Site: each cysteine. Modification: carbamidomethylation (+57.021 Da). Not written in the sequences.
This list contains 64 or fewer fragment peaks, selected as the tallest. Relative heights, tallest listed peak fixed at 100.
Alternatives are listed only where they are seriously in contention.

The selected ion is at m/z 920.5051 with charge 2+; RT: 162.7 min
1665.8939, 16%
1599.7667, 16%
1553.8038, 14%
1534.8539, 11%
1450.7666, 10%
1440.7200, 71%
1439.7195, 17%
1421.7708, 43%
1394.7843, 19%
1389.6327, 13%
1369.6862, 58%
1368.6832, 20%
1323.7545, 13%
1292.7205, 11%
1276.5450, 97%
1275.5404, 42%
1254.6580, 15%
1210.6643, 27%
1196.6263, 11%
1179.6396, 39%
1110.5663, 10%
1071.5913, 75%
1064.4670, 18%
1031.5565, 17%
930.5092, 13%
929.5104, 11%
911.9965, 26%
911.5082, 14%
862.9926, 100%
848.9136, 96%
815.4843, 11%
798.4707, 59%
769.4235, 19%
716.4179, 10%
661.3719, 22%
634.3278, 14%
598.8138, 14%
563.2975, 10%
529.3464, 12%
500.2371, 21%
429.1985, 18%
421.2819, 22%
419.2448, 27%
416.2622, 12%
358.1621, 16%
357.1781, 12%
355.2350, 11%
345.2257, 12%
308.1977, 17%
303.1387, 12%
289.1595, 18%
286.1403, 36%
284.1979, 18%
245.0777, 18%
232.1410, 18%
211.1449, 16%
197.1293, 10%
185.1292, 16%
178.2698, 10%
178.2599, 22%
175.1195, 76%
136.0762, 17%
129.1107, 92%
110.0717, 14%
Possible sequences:
* DELAAIRPAIEIELMR (prob. 99%)
Chemical formula: C80H138N22O25S
Calculated monoisotopic mass: 1838.9924 Da
Error: +1.8 ppm
Matched intensity: 40%
Protein match: Probable FAD-dependent oxidoreductase protein (RHE_CH00898, Q2KBS7)
Species: Rhizobium etli
Order taken from the database: I6-R7, P8-E11
Peak assignments:
1665.8939, 16% b15
1599.7667, 16% none
1553.8038, 14% none
1534.8539, 11% b14
1450.7666, 10% none
1440.7200, 71% none
1439.7195, 17% none
1421.7708, 43% b13
1394.7843, 19% y12-NH3
1389.6327, 13% none
1369.6862, 58% none
1368.6832, 20% none
1323.7545, 13% y11-NH3
1292.7205, 11% b12
1276.5450, 97% none
1275.5404, 42% none
1254.6580, 15% none
1210.6643, 27% y10-NH3
1196.6263, 11% none
1179.6396, 39% b11
1110.5663, 10% none
1071.5913, 75% y9
1064.4670, 18% none
1031.5565, 17% none
930.5092, 13% none
929.5104, 11% none
911.9965, 26% parent-NH3²⁺
911.5082, 14% parent-H2O²⁺
862.9926, 100% y15²⁺
848.9136, 96% none
815.4843, 11% none
798.4707, 59% y14²⁺
769.4235, 19% b7
716.4179, 10% none
661.3719, 22% y5
634.3278, 14% none
598.8138, 14% none
563.2975, 10% none
529.3464, 12% none
500.2371, 21% b5
429.1985, 18% b4
421.2819, 22% none
419.2448, 27% y3
416.2622, 12% none
358.1621, 16% b3
357.1781, 12% none
355.2350, 11% none
345.2257, 12% none
308.1977, 17% none
303.1387, 12% none
289.1595, 18% none
286.1403, 36% none
284.1979, 18% none
245.0777, 18% b2
232.1410, 18% none
211.1449, 16% none
197.1293, 10% none
185.1292, 16% none
178.2698, 10% none
178.2599, 22% none
175.1195, 76% y1
136.0762, 17% none
129.1107, 92% none
110.0717, 14% none

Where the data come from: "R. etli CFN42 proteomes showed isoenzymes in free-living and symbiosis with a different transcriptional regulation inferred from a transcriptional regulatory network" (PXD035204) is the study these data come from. Source organism: Rhizobium etli CFN 42. Sample details: strain: CFN42; material: free-living cells; setting: free-living culture; time: 6 h growth; medium: minimal medium with ammonium chloride and succinate. Proteins were subjected to digestion with trypsin. Precursors were fragmented using HCD; instrument: LTQ.